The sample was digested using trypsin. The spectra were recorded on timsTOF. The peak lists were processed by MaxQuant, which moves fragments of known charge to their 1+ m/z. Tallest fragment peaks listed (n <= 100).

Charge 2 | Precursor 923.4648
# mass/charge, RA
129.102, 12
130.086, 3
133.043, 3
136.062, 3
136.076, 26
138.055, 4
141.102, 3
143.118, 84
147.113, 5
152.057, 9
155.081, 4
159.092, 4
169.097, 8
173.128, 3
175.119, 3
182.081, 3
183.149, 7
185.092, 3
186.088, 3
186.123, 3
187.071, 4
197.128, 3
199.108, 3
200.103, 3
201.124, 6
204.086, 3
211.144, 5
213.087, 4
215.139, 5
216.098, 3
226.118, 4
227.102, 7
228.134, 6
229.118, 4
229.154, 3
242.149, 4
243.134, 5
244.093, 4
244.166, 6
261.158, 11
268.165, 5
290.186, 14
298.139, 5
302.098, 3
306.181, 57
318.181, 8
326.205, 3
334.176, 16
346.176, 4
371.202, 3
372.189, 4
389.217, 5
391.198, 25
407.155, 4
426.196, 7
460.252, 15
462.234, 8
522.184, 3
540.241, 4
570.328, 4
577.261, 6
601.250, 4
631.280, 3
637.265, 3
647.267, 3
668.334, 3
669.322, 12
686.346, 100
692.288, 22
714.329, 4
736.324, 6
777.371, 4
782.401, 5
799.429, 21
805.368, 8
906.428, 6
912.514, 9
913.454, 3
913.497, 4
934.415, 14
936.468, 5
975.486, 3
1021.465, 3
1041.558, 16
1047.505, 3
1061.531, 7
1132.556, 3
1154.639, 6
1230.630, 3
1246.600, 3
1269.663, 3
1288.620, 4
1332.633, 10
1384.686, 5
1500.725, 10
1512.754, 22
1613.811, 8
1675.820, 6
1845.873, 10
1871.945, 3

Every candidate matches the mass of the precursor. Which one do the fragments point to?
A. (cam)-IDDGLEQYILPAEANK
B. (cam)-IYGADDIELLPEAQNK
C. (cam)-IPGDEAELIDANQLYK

Option B, (cam)-IYGADDIELLPEAQNK.

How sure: highly likely
Identified fragments:
- 686.35: y6
- 143.12: a1
- 306.18: a2
- 136.08: Imm-Y
- 391.20: b3
- 692.29: b6
- 1512.75: y14
- 799.43: y7
- 334.18: b2
- 1041.56: y9
- 460.25: y4
- 934.42: b8
- 669.32: y6-NH3
- 129.10: y1-H2O
- 261.16: y2
- 912.51: y8
- 805.37: b7
- 462.23: b4
- 183.15: internal-LP-CO
- 426.20: internal-PEAQ
- 227.10: internal-PE
- 577.26: b5
- 201.12: internal-DI-CO
- 1675.82: y15
- 1154.64: y10
- 298.14: internal-PEA
- 243.13: internal-IE
- 211.14: internal-LP
- 1384.69: y12
- 782.40: y7-NH3
- 147.11: y1
- 389.22: y3
- 215.14: internal-IE-CO
- 407.16: internal-YGAD
- 540.24: internal-PEAQN
- 372.19: y3-NH3
- 244.09: internal-GAD
- 187.07: internal-AD
- 229.12: internal-DI
- 668.33: y6-H2O
- 1269.66: y11
- 371.20: y3-H2O
- 1047.51: b9
- 200.10: internal-AQ
- 302.10: internal-ADD
- 130.09: y1-NH3
- 199.11: internal-PE-CO